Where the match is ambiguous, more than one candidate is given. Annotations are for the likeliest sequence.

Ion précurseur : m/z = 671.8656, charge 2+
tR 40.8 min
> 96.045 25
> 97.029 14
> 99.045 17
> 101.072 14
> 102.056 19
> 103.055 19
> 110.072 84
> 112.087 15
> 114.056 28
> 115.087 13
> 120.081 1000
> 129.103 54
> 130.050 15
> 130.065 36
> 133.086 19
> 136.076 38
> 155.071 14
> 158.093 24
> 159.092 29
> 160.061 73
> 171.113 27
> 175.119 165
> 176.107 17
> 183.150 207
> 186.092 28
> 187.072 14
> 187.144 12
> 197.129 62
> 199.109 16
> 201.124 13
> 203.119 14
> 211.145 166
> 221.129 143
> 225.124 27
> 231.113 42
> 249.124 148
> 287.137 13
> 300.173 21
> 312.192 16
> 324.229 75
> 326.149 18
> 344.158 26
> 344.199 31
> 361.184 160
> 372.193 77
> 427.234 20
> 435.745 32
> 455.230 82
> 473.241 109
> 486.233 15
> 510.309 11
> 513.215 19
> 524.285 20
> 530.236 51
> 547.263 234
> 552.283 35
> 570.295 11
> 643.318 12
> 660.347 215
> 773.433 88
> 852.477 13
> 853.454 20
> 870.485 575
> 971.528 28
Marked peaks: 175.119 -> y1 +R, 361.184 -> y3 +GE, 547.263 -> y4 +W, 660.347 -> y5 +L, 773.433 -> y6 +L, 870.485 -> y7 +P, 435.745 -> y7(2+), 971.528 -> y8 +T, 225.124 -> b2 +(pyro)-QL, 372.193 -> b3 +F, 473.241 -> b4 +T, 570.295 -> b5 +P, 158.093 -> y1-17, 287.137 -> y2-17, 344.158 -> y3-17, 530.236 -> y4-17, 643.318 -> y5-17, 852.477 -> y7-18, 853.454 -> y7-17, 427.234 -> y7-17(2+), 455.230 -> b4-18, 552.283 -> b5-18, 197.129 -> a2, 344.199 -> a3, 171.113 -> TP-28 internal, 183.150 -> PL-28 internal, 187.072 -> GE internal, 199.109 -> TP internal, 211.145 -> PL internal, 221.129 -> FT-28 internal, 231.113 -> FT-18 internal, 249.124 -> FT internal, 300.173 -> LW internal, 312.192 -> TPL internal, 324.229 -> PLL internal, 486.233 -> LWGE internal, 510.309 -> PLLW internal, 101.072 -> Imm-Q, 102.056 -> Imm-E, 112.087 -> Imm-R-17, 120.081 -> Imm-F, 159.092 -> Imm-W
Potential peptides:
1. (pyro)-QLFTPLLWGER | 99%
Monoisotopic mass: 1341.7081 Da; Mass error: +6.3 ppm; Backbone bonds with an ion: 8 of 10; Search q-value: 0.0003; Source protein: LPS-assembly protein LptD (NITMOv2_1443, A0A0K2GA99); Species: Nitrospira moscoviensis; Neutral mass: 1341.717 Da; Order taken from the database: Q1-L2, G9-E10

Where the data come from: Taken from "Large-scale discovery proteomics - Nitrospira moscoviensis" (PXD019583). The sample derives from Nitrospira moscoviensis. The sample: strain: M-1; genome: NZ_CP011801.1; material: cells; medium: NOB mineral salts medium with nitrite; setting: membrane bioreactor, steady state; extract: membrane protein fraction (DDM solubilised). Cleaved with trypsin. Data were collected on Q Exactive.